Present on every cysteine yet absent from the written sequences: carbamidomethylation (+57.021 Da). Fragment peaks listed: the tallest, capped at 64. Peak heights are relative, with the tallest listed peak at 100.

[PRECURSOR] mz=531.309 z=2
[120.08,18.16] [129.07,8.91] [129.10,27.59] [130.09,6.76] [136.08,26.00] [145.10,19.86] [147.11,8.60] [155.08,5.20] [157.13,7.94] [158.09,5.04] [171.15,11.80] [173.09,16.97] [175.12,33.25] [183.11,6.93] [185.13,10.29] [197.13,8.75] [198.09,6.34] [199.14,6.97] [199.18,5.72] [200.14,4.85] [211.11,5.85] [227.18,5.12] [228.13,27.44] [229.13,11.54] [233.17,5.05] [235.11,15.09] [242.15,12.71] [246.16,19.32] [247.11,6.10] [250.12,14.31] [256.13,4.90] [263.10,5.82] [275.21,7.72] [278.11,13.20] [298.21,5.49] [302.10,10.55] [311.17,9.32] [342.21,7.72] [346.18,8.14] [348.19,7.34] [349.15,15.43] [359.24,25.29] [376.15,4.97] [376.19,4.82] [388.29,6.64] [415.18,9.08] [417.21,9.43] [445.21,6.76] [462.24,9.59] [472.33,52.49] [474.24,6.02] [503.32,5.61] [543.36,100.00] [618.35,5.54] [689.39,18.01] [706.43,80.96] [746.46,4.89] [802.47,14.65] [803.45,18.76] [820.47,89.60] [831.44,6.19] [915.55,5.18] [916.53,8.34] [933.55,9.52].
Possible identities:
* GALNYALIAR: 99%
Molecular formula: C48H80N14O13 | Intensity explained: 67% | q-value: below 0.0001 | Protein's organism: Fusobacterium nucleatum | Neutral mass: 1060.603 Da | Residues whose order the peaks leave open: G1-A2
Ions assigned:
mz,ion
175.12,y1
246.16,y2
359.24,y3
472.33,y4
543.36,y5
706.43,y6
820.47,y7
933.55,y8
129.07,b2
242.15,b3
158.09,y1-NH3
229.13,y2-NH3
342.21,y3-NH3
803.45,y7-NH3
916.53,y8-NH3
157.13,internal-AL-CO
185.13,internal-AL
199.18,internal-LI-CO
200.14,internal-LN-CO
227.18,internal-LI
228.13,internal-LN
235.11,internal-YA
250.12,internal-NY-CO
278.11,internal-NY
298.21,internal-ALI
348.19,internal-YAL
349.15,internal-NYA
462.24,internal-ALNY
136.08,imm Y

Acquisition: Sample from Fusobacterium nucleatum subsp. nucleatum ATCC 23726. Sample conditions: strain: ATCC 23726; material: cells; genome: NZ_CP028109.1. Digestion: trypsin. Instrument: Orbitrap Fusion; fragmentation: HCD.